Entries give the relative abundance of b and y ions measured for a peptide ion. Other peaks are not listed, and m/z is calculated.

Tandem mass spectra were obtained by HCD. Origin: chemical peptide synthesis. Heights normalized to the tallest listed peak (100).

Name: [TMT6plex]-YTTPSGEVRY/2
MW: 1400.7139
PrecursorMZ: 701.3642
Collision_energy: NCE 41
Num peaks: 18
182.081 6 y1
338.182 13 y2
393.234 69 b1
404.203 1 y7(2+)
437.251 81 y3
494.281 64 b2
566.293 6 y4
595.329 100 b3
610.827 8 b9(2+)
623.315 7 y5
710.347 8 y6
779.414 19 b5
807.400 39 y7
836.435 34 b6
908.447 12 y8
965.478 63 b7
1009.495 32 y9
1064.546 12 b8

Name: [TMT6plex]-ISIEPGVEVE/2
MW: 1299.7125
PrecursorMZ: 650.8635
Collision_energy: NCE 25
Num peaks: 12
148.060 18 y1
247.129 37 y2
343.254 1 b1
376.171 7 y3
430.286 1 b2
543.370 6 b3
629.314 27 y6
672.413 100 b4
826.487 18 b6
925.556 25 b7
1054.598 44 b8
1153.667 2 b9

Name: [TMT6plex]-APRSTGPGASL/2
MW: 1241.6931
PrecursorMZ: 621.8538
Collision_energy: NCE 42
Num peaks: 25
132.102 45 y1
219.134 83 y2
290.171 4 y3
301.207 100 b1
371.724 8 b5(2+)
398.260 4 b2
400.235 27 b6(2+)
444.245 36 y5
448.761 14 b7(2+)
477.272 68 b8(2+)
501.267 16 y6
512.790 49 b9(2+)
554.361 7 b3
556.307 48 b10(2+)
602.314 3 y7
641.393 3 b4
689.346 4 y8
742.441 3 b5
799.462 9 b6
845.448 2 y9
896.515 2 b7
942.500 47 y10
953.537 13 b8
1024.574 7 b9
1111.606 3 b10

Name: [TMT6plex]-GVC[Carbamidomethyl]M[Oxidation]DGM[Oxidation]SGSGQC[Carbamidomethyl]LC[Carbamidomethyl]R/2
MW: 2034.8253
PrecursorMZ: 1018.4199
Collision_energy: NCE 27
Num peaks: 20
175.119 34 y1
287.192 16 b1
335.150 13 y2
386.260 44 b2
448.234 9 y3
546.291 26 b3
608.264 9 y4
693.326 7 b4
736.323 6 y5
793.344 25 y6
808.353 100 b5
865.375 6 b6
880.376 13 y7
937.398 35 y8
1012.410 7 b7
1024.430 25 y9
1099.442 6 b8
1228.487 97 y11
1343.514 9 y12
1428.576 6 b12

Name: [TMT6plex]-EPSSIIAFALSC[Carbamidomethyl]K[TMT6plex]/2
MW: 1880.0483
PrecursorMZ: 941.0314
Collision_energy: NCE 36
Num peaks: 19
359.213 100 b1
376.276 19 y1
456.266 4 b2
536.306 21 y2
543.298 6 b3
623.338 42 y3
630.330 23 b4
736.422 24 y4
743.414 36 b5
807.460 30 y5
856.498 25 b6
927.535 22 b7
954.528 30 y6
1025.565 35 y7
1074.603 11 b8
1138.649 20 y8
1145.640 14 b9
1338.765 4 y10
1522.850 18 y12

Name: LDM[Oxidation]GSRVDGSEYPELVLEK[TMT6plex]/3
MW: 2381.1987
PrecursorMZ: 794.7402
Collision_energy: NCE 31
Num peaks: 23
309.705 2 y3(2+)
376.276 47 y1
505.318 74 y2
517.732 1 b10(2+)
528.829 14 y7(2+)
582.253 7 b11(2+)
610.360 2 y8(2+)
618.402 100 y3
663.785 10 b12(2+)
712.312 4 b13(2+)
717.471 48 y4
776.833 18 b14(2+)
830.555 17 y5
833.375 10 b15(2+)
882.909 3 b16(2+)
890.404 5 b8
959.597 9 y6
1034.457 3 b10
1056.650 23 y7
1163.500 27 b11
1326.563 49 b12
1552.658 4 b14
1665.742 2 b15

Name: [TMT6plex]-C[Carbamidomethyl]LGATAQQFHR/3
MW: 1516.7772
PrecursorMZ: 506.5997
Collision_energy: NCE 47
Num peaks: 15
156.593 5 y2(2+)
175.119 66 y1
230.127 3 y3(2+)
312.178 20 y2
390.201 100 b1
459.246 20 y3
503.285 38 b2
560.306 97 b3
587.305 14 y4
631.344 52 b4
715.363 16 y5
732.391 13 b5
786.401 11 y6
803.428 5 b6
887.448 4 y7

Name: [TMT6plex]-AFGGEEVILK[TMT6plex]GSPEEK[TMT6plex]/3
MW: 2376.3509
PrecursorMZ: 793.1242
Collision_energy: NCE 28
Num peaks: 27
301.207 58 b1
376.276 45 y1
448.276 28 b2
505.318 32 y2
562.319 6 b4
616.866 37 y7(2+)
634.361 4 y3
673.408 38 y8(2+)
691.361 17 b5
729.950 26 y9(2+)
731.414 84 y4
751.953 100 b10(2+)
779.484 25 y10(2+)
780.464 44 b11(2+)
818.446 22 y5
820.404 29 b6
823.980 70 b12(2+)
844.006 13 y11(2+)
875.467 56 y6
919.472 20 b7
937.027 18 b14(2+)
965.549 17 y14(2+)
1001.549 11 b15(2+)
1032.556 16 b8
1039.083 12 y15(2+)
1145.640 6 b9
1232.725 4 y7

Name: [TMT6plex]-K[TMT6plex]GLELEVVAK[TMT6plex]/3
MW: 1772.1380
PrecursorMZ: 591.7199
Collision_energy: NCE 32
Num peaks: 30
273.694 1 y3(2+)
294.218 2 b1(2+)
322.728 3 b2(2+)
376.276 16 y1
379.270 9 b3(2+)
443.792 44 b4(2+)
444.292 14 y6(2+)
447.313 43 y2
500.334 23 b5(2+)
546.381 41 y3
564.855 100 b6(2+)
565.355 39 y8(2+)
587.428 2 b1
614.389 61 b7(2+)
644.450 2 b2
645.450 24 y4
663.924 30 b8(2+)
699.442 10 b9(2+)
757.534 1 b3
774.492 13 y5
886.576 5 b4
887.576 12 y6
999.660 3 b5
1016.619 4 y7
1128.703 6 b6
1129.703 3 y8
1186.724 2 y9
1227.771 4 b7
1326.840 2 b8
1397.877 1 b9

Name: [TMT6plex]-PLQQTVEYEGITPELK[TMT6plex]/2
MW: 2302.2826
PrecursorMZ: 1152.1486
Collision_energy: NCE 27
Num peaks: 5
376.276 67 y1
715.455 100 y4
816.503 67 y5
986.608 33 y7
1025.583 33 b7

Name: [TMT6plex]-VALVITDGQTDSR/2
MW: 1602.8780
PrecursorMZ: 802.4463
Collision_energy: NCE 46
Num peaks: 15
175.119 30 y1
262.151 100 y2
329.239 56 b1
377.178 4 y3
400.276 73 b2
478.226 1 y4
513.360 56 b3
612.428 29 b4
663.306 30 y6
725.512 4 b5
778.333 1 y7
879.380 2 y8
941.587 1 b7
992.464 1 y9
1091.533 1 y10